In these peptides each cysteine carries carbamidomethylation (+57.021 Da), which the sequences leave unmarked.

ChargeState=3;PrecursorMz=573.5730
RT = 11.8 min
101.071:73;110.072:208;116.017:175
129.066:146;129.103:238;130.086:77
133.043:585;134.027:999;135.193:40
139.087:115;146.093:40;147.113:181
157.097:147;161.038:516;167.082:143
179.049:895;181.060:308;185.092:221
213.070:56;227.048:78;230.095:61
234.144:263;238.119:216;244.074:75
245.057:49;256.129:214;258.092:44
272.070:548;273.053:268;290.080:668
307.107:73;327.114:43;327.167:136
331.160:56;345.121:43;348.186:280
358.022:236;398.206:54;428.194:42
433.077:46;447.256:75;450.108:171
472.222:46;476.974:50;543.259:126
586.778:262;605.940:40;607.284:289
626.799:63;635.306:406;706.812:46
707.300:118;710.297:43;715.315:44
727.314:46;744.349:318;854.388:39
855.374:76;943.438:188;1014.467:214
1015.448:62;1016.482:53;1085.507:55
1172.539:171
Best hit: CQ[Deamidated]CPSAAAQHCVNSK [almost certain]
Mods: deamidation on Q2 | Theoretical neutral mass: 1717.6971 Da | Precursor mass error: +0.1 ppm | Intensity explained: 63% | Bond coverage: 12 of 14 | Protein match: Integrin beta-8 (ITGB8, P26012) | Taxon: Homo sapiens | Residues whose order the peaks leave open: C1-Q2, A8-Q9
Explained peaks: [(101.071, "imm Q"), (110.072, "imm H"), (129.103, "y1-H2O"), (130.086, "y1-NH3"), (133.043, "a1"), (147.113, "y1"), (157.097, "int(PS-CO)"), (167.082, "int(PS-H2O)"), (185.092, "int(PS)"), (230.095, "int(CP-CO)"), (234.144, "y2"), (238.119, "int(PSA-H2O)"), (256.129, "int(PSA)"), (258.092, "int(CP)"), (272.070, "b2-H2O"), (273.053, "b2-NH3"), (290.080, "b2"), (327.167, "int(PSAA)"), (331.160, "y3-NH3"), (345.121, "int(CPS)"), (348.186, "y3"), (428.194, "y7-NH3++"), (433.077, "b3-NH3"), (447.256, "y4"), (450.108, "b3"), (472.222, "y8++"), (543.259, "y10++"), (586.778, "y11++"), (607.284, "y5"), (626.799, "y12-NH3++"), (635.306, "y12++"), (706.812, "y13-NH3++"), (715.315, "y13++"), (727.314, "y6-NH3"), (744.349, "y6"), (854.388, "y7-H2O"), (855.374, "y7-NH3"), (943.438, "y8"), (1014.467, "y9"), (1085.507, "y10"), (1172.539, "y11")]

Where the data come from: Source organism: Homo sapiens. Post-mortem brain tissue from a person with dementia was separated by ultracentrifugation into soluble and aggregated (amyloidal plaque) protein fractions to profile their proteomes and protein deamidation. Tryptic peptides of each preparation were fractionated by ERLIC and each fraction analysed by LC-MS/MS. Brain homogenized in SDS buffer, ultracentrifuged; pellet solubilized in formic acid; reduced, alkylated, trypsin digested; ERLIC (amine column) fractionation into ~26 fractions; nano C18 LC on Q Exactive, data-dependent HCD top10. Experimental condition: run type: fraction series; material: post-mortem brain tissue; clinical group: dementia; fraction: ERLIC fraction 06. The enzyme used for digestion was trypsin. Fragmentation by HCD.